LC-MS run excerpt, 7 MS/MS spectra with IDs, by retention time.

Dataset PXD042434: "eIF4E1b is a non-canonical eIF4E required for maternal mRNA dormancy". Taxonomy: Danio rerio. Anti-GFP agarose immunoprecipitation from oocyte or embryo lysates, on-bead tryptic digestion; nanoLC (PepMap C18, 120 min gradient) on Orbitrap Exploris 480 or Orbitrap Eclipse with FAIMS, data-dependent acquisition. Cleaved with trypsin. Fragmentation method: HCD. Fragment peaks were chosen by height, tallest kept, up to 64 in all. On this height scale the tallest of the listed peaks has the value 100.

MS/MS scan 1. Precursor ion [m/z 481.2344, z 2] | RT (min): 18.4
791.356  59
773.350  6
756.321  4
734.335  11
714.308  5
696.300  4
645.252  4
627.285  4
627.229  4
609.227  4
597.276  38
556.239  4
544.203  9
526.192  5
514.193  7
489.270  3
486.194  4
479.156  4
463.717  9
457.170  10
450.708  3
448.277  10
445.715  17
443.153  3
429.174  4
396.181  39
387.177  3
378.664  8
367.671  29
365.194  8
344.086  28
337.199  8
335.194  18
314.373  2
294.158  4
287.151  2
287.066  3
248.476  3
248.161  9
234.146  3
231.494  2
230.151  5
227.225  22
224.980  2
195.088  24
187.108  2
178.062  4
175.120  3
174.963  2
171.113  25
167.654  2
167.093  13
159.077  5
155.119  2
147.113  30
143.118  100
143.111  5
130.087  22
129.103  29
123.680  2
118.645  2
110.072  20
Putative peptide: AVGHC[+45.9877]ISTK
Certainty: probable, 90%
Runners-up: none found
Peak labels:
m/z 147.113: y1 +K
m/z 248.161: y2 +T
m/z 335.194: y3 +S
m/z 448.277: y4 +I
m/z 597.276: y5 +C[+45.9877]
m/z 734.335: y6 +H
m/z 367.671: y6^2+
m/z 791.356: y7 +G
m/z 396.181: y7^2+
m/z 445.715: y8^2+ +V
m/z 171.113: b2 +AV
m/z 365.194: b4 +GH
m/z 514.193: b5 +C[+45.9877]
m/z 714.308: b7 +IS
m/z 129.103: y1-H2O
m/z 130.087: y1-NH3
m/z 230.151: y2-H2O
m/z 773.350: y7-H2O
m/z 387.177: y7-H2O^2+
m/z 696.300: b7-H2O
m/z 143.118: a2
m/z 337.199: a4
m/z 486.194: a5
m/z 167.093: internal GH-CO
m/z 195.088: internal GH
m/z 287.066: internal HC[+45.9877]
m/z 294.158: internal VGH
m/z 344.086: internal GHC[+45.9877]
m/z 443.153: internal VGHC[+45.9877]
m/z 457.170: internal GHC[+45.9877]I
m/z 110.072: imm. H

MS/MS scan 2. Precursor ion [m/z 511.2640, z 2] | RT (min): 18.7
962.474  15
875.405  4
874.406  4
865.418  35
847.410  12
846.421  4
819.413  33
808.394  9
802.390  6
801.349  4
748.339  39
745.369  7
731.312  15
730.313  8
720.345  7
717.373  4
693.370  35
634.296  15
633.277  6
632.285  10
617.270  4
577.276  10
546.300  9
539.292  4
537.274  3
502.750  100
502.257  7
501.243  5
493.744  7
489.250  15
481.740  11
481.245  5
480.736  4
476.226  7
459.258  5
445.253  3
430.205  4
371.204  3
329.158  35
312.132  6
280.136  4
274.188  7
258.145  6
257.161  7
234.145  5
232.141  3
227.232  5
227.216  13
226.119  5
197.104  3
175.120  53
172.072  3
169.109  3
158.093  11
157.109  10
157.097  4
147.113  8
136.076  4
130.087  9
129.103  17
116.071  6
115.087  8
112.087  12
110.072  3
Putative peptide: RGDFTGNVR
Certainty: confident, 99%
Runners-up: none found
Peak labels:
m/z 175.120: y1 +R
m/z 274.188: y2 +V
m/z 445.253: y4 +GN
m/z 546.300: y5 +T
m/z 693.370: y6 +F
m/z 808.394: y7 +D
m/z 865.418: y8 +G
m/z 329.158: b3 +RGD
m/z 476.226: b4 +F
m/z 577.276: b5 +T
m/z 634.296: b6 +G
m/z 748.339: b7 +N
m/z 847.410: b8 +V
m/z 157.109: y1-H2O
m/z 158.093: y1-NH3
m/z 257.161: y2-NH3
m/z 371.204: y3-NH3
m/z 197.104: b2-NH3
m/z 312.132: b3-NH3
m/z 280.136: b5-H2O^2+
m/z 617.270: b6-NH3
m/z 731.312: b7-NH3
m/z 720.345: a7
m/z 819.413: a8
m/z 502.257: precursor-H2O^2+
m/z 502.750: precursor-NH3^2+
m/z 172.072: internal GN
m/z 112.087: imm. R-NH3

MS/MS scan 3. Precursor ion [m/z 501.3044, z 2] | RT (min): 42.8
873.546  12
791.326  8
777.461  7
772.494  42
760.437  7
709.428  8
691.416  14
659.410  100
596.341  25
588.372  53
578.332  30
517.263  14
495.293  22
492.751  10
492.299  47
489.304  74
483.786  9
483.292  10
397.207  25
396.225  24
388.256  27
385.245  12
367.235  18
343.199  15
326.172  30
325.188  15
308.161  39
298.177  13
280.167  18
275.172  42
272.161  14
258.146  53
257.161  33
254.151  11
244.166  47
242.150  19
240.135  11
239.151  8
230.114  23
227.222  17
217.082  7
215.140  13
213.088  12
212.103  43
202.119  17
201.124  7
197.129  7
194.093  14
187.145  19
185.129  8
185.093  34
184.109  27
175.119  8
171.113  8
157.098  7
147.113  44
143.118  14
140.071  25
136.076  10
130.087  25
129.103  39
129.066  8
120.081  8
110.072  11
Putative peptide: QTIAVTLQK
Certainty: confident, 99%
Runners-up: none found
Peak labels:
m/z 147.113: y1 +K
m/z 275.172: y2 +Q
m/z 388.256: y3 +L
m/z 489.304: y4 +T
m/z 588.372: y5 +V
m/z 659.410: y6 +A
m/z 772.494: y7 +I
m/z 873.546: y8 +T
m/z 230.114: b2 +QT
m/z 343.199: b3 +I
m/z 129.103: y1-H2O
m/z 130.087: y1-NH3
m/z 257.161: y2-H2O
m/z 258.146: y2-NH3
m/z 212.103: b2-H2O
m/z 213.088: b2-NH3
m/z 325.188: b3-H2O
m/z 326.172: b3-NH3
m/z 396.225: b4-H2O
m/z 397.207: b4-NH3
m/z 495.293: b5-H2O
m/z 596.341: b6-H2O
m/z 709.428: b7-H2O
m/z 202.119: a2
m/z 492.299: precursor-H2O^2+
m/z 143.118: internal AV-CO
m/z 171.113: internal AV
m/z 185.129: internal IA
m/z 187.145: internal TI-CO
m/z 197.129: internal TI-H2O
m/z 201.124: internal VT
m/z 215.140: internal TI
m/z 242.150: internal LQ
m/z 254.151: internal AVT-H2O
m/z 272.161: internal AVT
m/z 385.245: internal TIAV

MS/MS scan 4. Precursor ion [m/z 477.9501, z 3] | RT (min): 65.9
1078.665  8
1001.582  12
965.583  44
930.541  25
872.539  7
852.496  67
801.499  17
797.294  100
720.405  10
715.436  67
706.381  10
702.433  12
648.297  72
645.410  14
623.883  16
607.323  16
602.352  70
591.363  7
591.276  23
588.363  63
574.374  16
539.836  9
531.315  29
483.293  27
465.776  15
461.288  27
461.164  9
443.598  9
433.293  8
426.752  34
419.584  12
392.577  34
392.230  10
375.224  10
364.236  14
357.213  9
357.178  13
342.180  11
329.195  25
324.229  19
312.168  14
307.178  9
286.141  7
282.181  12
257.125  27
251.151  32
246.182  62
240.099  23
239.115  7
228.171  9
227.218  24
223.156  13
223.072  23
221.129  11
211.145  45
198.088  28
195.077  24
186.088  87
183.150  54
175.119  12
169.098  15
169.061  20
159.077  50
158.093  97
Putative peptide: NAAPILHLAGVEVK
Certainty: confident, 99%
Runners-up: none found
Peak labels:
m/z 246.182: y2 +VK
m/z 375.224: y3 +E
m/z 531.315: y5 +GV
m/z 602.352: y6 +A
m/z 715.436: y7 +L
m/z 852.496: y8 +H
m/z 426.752: y8^2+
m/z 965.583: y9 +L
m/z 483.293: y9^2+
m/z 1078.665: y10 +I
m/z 539.836: y10^2+
m/z 588.363: y11^2+ +P
m/z 392.577: y11^3+
m/z 623.883: y12^2+ +A
m/z 186.088: b2 +NA
m/z 257.125: b3 +A
m/z 228.171: y2-H2O
m/z 357.213: y3-H2O
m/z 169.061: b2-NH3
m/z 239.115: b3-H2O
m/z 240.099: b3-NH3
m/z 158.093: a2
m/z 169.098: internal AP
m/z 183.150: internal PI-CO
m/z 211.145: internal PI
m/z 223.156: internal LH-CO
m/z 251.151: internal LH
m/z 282.181: internal API
m/z 286.141: internal GVE
m/z 324.229: internal PIL
m/z 357.178: internal AGVE
m/z 364.236: internal ILH
m/z 461.288: internal PILH
m/z 574.374: internal PILHL
m/z 645.410: internal PILHLA

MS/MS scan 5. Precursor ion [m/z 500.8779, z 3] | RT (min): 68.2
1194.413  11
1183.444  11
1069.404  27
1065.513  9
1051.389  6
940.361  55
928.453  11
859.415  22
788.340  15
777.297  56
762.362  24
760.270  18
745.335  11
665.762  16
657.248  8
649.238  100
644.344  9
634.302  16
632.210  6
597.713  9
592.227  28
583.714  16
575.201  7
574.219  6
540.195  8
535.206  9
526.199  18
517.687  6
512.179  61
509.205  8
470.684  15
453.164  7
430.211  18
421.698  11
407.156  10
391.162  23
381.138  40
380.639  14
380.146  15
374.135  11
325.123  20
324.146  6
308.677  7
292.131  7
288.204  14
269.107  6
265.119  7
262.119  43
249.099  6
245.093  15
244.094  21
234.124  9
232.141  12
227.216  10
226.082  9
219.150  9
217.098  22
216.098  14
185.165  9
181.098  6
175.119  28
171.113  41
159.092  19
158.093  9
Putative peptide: AVFNEYQHMC[+45.9877]GR
Certainty: probable, 90%
Runners-up: none found
Peak labels:
m/z 175.119: y1 +R
m/z 232.141: y2 +G
m/z 381.138: y3 +C[+45.9877]
m/z 512.179: y4 +M
m/z 649.238: y5 +H
m/z 325.123: y5^2+
m/z 777.297: y6 +Q
m/z 940.361: y7 +Y
m/z 470.684: y7^2+
m/z 1069.404: y8 +E
m/z 535.206: y8^2+
m/z 1183.444: y9 +N
m/z 592.227: y9^2+
m/z 665.762: y10^2+ +F
m/z 171.113: b2 +AV
m/z 158.093: y1-NH3
m/z 632.210: y5-NH3
m/z 760.270: y6-NH3
m/z 380.639: y6-NH3^2+
m/z 1051.389: y8-H2O
m/z 526.199: y8-H2O^2+
m/z 583.714: y9-NH3^2+
m/z 657.248: y10-NH3^2+
m/z 216.098: internal NE-CO
m/z 226.082: internal NE-H2O
m/z 234.124: internal FN-CO
m/z 244.094: internal NE
m/z 262.119: internal FN
m/z 269.107: internal HM
m/z 292.131: internal YQ
m/z 391.162: internal FNE
m/z 407.156: internal NEY

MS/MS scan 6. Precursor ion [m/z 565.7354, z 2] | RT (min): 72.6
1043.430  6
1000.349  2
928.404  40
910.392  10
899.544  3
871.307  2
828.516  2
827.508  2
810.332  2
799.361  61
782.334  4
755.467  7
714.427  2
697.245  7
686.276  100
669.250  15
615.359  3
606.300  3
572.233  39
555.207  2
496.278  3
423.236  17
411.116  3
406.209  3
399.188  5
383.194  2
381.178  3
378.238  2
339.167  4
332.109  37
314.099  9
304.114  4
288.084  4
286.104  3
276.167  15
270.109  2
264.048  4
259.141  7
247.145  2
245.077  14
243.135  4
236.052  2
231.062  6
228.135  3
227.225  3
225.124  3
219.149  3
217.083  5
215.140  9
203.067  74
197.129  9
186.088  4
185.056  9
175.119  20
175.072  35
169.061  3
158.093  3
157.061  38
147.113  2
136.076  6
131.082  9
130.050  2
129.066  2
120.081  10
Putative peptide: SDELNC[+45.9877]FTR
Certainty: probable, 90%
Runners-up: none found
Peak labels:
m/z 175.119: y1 +R
m/z 276.167: y2 +T
m/z 423.236: y3 +F
m/z 572.233: y4 +C[+45.9877]
m/z 686.276: y5 +N
m/z 799.361: y6 +L
m/z 928.404: y7 +E
m/z 1043.430: y8 +D
m/z 203.067: b2 +SD
m/z 332.109: b3 +E
m/z 158.093: y1-NH3
m/z 259.141: y2-NH3
m/z 406.209: y3-NH3
m/z 555.207: y4-NH3
m/z 669.250: y5-NH3
m/z 782.334: y6-NH3
m/z 910.392: y7-H2O
m/z 185.056: b2-H2O
m/z 314.099: b3-H2O
m/z 175.072: a2
m/z 304.114: a3
m/z 215.140: internal EL-CO
m/z 217.083: internal DE-CO
m/z 225.124: internal EL-H2O
m/z 228.135: internal LN
m/z 236.052: internal NC[+45.9877]-CO
m/z 243.135: internal EL
m/z 245.077: internal DE
m/z 264.048: internal NC[+45.9877]
m/z 411.116: internal NC[+45.9877]F
m/z 120.081: imm. F

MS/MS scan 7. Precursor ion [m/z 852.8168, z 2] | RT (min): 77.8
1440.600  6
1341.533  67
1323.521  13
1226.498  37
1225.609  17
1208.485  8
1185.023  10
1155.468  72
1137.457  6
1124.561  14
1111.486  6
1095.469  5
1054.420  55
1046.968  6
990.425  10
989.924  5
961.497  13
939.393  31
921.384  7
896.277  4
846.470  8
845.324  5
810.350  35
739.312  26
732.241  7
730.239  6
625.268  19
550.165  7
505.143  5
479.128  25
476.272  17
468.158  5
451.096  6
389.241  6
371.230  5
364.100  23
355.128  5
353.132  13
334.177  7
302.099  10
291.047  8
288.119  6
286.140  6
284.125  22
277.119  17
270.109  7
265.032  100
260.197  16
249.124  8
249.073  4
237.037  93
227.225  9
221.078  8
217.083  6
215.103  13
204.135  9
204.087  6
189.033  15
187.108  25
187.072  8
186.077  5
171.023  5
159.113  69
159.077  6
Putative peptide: DC[+45.9877]VDATDEANC[+45.9877]SEIK
Certainty: probable, 90%
Runners-up: none found
Peak labels:
m/z 260.197: y2 +IK
m/z 389.241: y3 +E
m/z 476.272: y4 +S
m/z 625.268: y5 +C[+45.9877]
m/z 739.312: y6 +N
m/z 810.350: y7 +A
m/z 939.393: y8 +E
m/z 1054.420: y9 +D
m/z 1155.468: y10 +T
m/z 1226.498: y11 +A
m/z 1341.533: y12 +D
m/z 1440.600: y13 +V
m/z 265.032: b2 +DC[+45.9877]
m/z 364.100: b3 +V
m/z 479.128: b4 +D
m/z 550.165: b5 +A
m/z 371.230: y3-H2O
m/z 921.384: y8-H2O
m/z 1137.457: y10-H2O
m/z 1208.485: y11-H2O
m/z 1323.521: y12-H2O
m/z 237.037: a2
m/z 159.077: internal DA-CO
m/z 187.072: internal DA
m/z 187.108: internal VD-CO
m/z 215.103: internal VD
m/z 217.083: internal TD
m/z 221.078: internal C[+45.9877]V-CO
m/z 249.073: internal C[+45.9877]V
m/z 270.109: internal DAT-H2O
m/z 286.140: internal VDA
m/z 288.119: internal DAT